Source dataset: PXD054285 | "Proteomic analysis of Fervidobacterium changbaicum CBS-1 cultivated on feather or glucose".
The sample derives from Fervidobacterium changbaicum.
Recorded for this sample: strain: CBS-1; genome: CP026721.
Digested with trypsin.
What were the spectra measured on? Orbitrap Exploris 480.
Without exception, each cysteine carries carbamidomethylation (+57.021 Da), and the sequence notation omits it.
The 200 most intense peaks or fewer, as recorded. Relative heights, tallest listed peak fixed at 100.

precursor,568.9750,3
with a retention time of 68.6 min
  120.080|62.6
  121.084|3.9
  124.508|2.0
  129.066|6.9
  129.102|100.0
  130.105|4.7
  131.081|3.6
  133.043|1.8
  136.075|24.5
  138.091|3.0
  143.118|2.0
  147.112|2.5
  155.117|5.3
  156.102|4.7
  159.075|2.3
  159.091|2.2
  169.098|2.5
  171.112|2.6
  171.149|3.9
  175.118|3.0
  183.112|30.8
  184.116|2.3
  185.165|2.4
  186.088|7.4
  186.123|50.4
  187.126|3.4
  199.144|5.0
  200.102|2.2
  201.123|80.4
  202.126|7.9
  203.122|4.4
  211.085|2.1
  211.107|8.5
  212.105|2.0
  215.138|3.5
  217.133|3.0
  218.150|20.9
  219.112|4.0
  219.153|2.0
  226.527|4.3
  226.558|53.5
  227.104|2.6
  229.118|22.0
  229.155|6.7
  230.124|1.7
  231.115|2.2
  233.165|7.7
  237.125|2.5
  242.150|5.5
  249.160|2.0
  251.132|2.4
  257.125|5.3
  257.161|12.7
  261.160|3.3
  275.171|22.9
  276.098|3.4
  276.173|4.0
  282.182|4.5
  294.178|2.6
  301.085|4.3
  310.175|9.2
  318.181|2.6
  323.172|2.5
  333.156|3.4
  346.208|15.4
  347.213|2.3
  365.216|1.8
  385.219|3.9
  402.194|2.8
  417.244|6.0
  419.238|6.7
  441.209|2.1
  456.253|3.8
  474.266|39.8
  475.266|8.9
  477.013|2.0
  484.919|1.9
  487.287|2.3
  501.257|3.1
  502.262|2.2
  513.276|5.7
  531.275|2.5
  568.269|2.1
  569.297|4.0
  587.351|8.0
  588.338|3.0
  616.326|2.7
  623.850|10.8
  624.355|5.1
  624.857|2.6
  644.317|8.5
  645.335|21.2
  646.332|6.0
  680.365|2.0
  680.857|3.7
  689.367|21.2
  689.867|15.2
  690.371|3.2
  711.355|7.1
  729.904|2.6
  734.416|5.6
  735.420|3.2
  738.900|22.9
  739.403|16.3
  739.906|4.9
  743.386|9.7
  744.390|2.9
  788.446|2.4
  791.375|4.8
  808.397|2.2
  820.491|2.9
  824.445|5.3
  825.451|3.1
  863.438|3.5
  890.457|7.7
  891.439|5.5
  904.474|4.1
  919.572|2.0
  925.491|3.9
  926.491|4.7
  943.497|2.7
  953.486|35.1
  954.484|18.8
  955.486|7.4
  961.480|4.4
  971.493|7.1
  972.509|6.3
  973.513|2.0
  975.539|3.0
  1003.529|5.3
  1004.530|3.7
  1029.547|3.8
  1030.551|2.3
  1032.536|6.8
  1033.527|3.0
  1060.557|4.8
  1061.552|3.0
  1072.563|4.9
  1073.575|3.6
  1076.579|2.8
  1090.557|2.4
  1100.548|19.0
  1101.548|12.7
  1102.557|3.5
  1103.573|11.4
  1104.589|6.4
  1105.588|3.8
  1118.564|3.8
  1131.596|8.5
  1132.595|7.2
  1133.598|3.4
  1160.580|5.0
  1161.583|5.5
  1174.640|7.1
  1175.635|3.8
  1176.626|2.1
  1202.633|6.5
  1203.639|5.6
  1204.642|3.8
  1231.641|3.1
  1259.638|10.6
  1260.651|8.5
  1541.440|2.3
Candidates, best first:
* EVVMNRLEFLGAAGKA (prob. 0.99)
Calculated mass: 1703.9029 Da | Mass error: +0.2 ppm | Explained intensity: 55% | Bonds covered: 11 of 15 | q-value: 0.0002 | Protein match: Fructose-1,6-bisphosphate aldolase, class II (fba, A0ABX5QPG2) | Position in protein: 296-311 | Precursor neutral mass: 1703.903 Da | Order not shown by the fragments: N5-E8, K15-A16
Annotation:
201.12  a2
120.08  imm(F)
186.12  int. GK
474.27  y6
953.49  b8-H2O
738.90  y14^2
275.17  y3
229.12  b2
689.37  y13^2
218.15  y2
1100.55  b9-H2O
954.48  b8-H2O+i
739.40  y14^2+i
346.21  y4
689.87  y13^2+i
257.16  y3-H2O
1101.55  b9-H2O+i
623.85  y12^2
310.18  b3-H2O
475.27  y6+i
211.11  b2-H2O
587.35  y7
202.13  a2+i
233.17  int. FL-CO
955.49  b8-H2O+2i
711.36  b6-H2O
971.49  b8
129.07  int. GA
417.24  y5
513.28  int. NRLE
734.42  y8
242.15  int. LGA
257.13  int. GAAG
824.45  b7-H2O
624.36  y12^2+i
199.14  int. VV
739.91  y14^2+2i
203.12  int. VM-CO
276.17  y3+i
121.08  imm(F)+i
171.15  int. VV-CO
1118.56  b9
680.86  y13-NH3^2
1102.56  b9-H2O+2i
187.13  int. GK+i
261.16  int. FL
735.42  y8+i
690.37  y13^2+2i
825.45  b7-H2O+i
1231.64  b10
501.26  int. VMNR
138.09  y3^2
402.19  int. MNR
616.33  b10^2
943.50  a8
624.86  y12^2+2i
171.11  int. LG
318.18  int. FLG
729.90  y14-H2O^2
294.18  y7^2
788.45  y15^2
347.21  y4+i
200.10  int. GAA
502.26  int. VMNR+i
231.12  int. VM
441.21  b4-H2O
219.15  y2+i
680.37  b12^2
143.12  int. LG-CO
230.12  b2+i